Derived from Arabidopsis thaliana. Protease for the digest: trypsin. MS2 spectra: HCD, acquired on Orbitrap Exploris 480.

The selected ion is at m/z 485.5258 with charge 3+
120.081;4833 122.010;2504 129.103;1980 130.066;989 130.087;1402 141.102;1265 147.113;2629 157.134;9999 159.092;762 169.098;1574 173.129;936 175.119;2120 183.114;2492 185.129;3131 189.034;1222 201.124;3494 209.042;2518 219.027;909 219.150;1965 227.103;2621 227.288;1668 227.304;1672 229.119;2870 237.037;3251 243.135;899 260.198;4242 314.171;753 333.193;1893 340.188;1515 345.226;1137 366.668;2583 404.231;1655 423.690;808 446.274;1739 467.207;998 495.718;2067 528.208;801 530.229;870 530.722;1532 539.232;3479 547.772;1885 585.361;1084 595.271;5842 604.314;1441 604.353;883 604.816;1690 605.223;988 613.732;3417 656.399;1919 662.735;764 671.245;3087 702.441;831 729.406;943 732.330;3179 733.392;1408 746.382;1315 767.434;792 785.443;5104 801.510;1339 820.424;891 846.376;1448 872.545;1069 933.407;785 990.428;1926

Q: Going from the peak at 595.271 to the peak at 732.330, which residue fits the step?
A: Taking the difference yields 137.059, in agreement with histidine (H), residue mass 137.059.

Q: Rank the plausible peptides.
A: LDC[Methylthio]SGSNHC[Methylthio]TGLR
Confidence: 99%

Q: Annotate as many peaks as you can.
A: {"595.271": "y5", "201.124": "a2", "539.232": "y10²⁺", "613.732": "y11²⁺", "732.330": "y6", "671.245": "y12²⁺", "229.119": "b2", "366.668": "y6²⁺", "175.119": "y1", "495.718": "y9²⁺", "990.428": "y9", "446.274": "y4", "530.722": "y10-NH3²⁺", "846.376": "y7", "345.226": "y3", "467.207": "y8²⁺", "605.223": "y11-NH3²⁺", "530.229": "y10-H2O²⁺", "423.690": "y7²⁺", "933.407": "y8", "662.735": "y12-NH3²⁺"}